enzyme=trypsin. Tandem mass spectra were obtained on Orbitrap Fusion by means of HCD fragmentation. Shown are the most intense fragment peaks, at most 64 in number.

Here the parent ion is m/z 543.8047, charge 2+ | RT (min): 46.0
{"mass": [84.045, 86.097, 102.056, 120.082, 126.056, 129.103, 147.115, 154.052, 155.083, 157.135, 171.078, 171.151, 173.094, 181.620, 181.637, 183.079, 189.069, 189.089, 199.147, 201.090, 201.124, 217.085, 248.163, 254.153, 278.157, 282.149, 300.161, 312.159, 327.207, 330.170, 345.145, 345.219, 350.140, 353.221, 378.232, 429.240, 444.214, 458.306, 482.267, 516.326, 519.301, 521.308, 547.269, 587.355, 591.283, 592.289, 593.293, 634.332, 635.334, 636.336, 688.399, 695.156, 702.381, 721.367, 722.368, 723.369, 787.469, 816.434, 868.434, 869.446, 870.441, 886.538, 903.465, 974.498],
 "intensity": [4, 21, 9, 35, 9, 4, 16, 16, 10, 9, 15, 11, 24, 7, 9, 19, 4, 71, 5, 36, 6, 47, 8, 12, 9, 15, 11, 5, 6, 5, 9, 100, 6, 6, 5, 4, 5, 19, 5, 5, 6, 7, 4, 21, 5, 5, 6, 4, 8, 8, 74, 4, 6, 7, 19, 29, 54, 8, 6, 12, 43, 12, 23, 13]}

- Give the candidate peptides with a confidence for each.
  EAVVTEIPTK
Posterior probability: 99%

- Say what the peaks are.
  84.045: imm E-H2O
86.097: imm L/I
102.056: a(1)
129.103: y(1)-H2O
147.115: y(1)
171.151: int. VV-CO
173.094: a(2)
183.079: b(2)-H2O
199.147: int. VV
201.090: b(2)
248.163: y(2)
282.149: b(3)-H2O
300.161: b(3)
312.159: int. VTE-H2O
327.207: y(3)-H2O
330.170: int. VTE
345.219: y(3)
429.240: int. VVTE
458.306: y(4)
482.267: b(5)-H2O
688.399: y(6)
787.469: y(7)
886.538: y(8)

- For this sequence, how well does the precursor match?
  Theory gives m/z 543.8057; the error is then -1.8 ppm.